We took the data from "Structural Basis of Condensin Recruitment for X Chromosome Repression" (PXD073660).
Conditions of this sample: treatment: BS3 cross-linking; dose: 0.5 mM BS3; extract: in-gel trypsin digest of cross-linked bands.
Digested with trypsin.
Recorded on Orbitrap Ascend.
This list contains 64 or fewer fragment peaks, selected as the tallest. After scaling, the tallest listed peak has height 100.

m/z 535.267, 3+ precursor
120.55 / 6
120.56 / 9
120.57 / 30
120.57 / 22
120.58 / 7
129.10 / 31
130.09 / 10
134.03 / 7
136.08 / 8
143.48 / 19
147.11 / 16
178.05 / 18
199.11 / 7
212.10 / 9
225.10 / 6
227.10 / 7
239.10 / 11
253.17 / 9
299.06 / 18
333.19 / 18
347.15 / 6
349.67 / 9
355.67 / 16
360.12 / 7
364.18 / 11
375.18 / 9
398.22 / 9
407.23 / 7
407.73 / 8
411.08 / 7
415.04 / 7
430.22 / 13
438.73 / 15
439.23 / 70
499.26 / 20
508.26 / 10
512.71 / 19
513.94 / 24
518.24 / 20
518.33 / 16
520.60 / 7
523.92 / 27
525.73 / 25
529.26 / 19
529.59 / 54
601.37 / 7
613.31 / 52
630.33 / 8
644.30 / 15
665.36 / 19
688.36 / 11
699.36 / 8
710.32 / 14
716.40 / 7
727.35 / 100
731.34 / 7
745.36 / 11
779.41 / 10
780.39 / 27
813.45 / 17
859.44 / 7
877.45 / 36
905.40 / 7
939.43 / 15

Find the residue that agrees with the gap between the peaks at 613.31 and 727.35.
The observed gap, 114.04, agrees with the residue mass of asparagine (N), 114.04.

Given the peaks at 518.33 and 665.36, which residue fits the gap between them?
The match is methionine (M) with oxidation: gap 147.03, residue mass 147.04.

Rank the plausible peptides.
{"IRNDNNPN[+0.9840]M[+15.9949]SGVKK": "99%"}

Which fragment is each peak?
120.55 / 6 unassigned
120.56 / 9 unassigned
120.57 / 30 unassigned
120.57 / 22 unassigned
120.58 / 7 unassigned
129.10 / 31 y1-H2O
130.09 / 10 y1-NH3
134.03 / 7 unassigned
136.08 / 8 unassigned
143.48 / 19 unassigned
147.11 / 16 y1
178.05 / 18 unassigned
199.11 / 7 unassigned
212.10 / 9 int. NP
225.10 / 6 unassigned
227.10 / 7 unassigned
239.10 / 11 unassigned
253.17 / 9 b2-NH3
299.06 / 18 unassigned
333.19 / 18 y6++
347.15 / 6 unassigned
349.67 / 9 unassigned
355.67 / 16 b6-NH3++
360.12 / 7 int. PN[+0.9840]M[+15.9949]
364.18 / 11 b6++
375.18 / 9 unassigned
398.22 / 9 unassigned
407.23 / 7 y8-CH4SO++
407.73 / 8 unassigned
411.08 / 7 unassigned
415.04 / 7 unassigned
430.22 / 13 y8-H2O++
438.73 / 15 unassigned
439.23 / 70 y8++
499.26 / 20 b4
508.26 / 10 unassigned
512.71 / 19 unassigned
513.94 / 24 p-CH4SO+++
518.24 / 20 unassigned
518.33 / 16 y5
520.60 / 7 unassigned
523.92 / 27 unassigned
525.73 / 25 unassigned
529.26 / 19 p-H2O+++
529.59 / 54 p-NH3+++
601.37 / 7 y6-CH4SO
613.31 / 52 b5
630.33 / 8 unassigned
644.30 / 15 unassigned
665.36 / 19 y6
688.36 / 11 unassigned
699.36 / 8 a6
710.32 / 14 b6-NH3
716.40 / 7 y7-CH4SO
727.35 / 100 b6
731.34 / 7 unassigned
745.36 / 11 unassigned
779.41 / 10 unassigned
780.39 / 27 y7
813.45 / 17 y8-CH4SO
859.44 / 7 y8-H2O
877.45 / 36 y8
905.40 / 7 unassigned
939.43 / 15 b8

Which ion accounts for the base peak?
m/z: 727.35 | Ion: b6 | Description: the first 6 residues (IRNDNN), charge 1+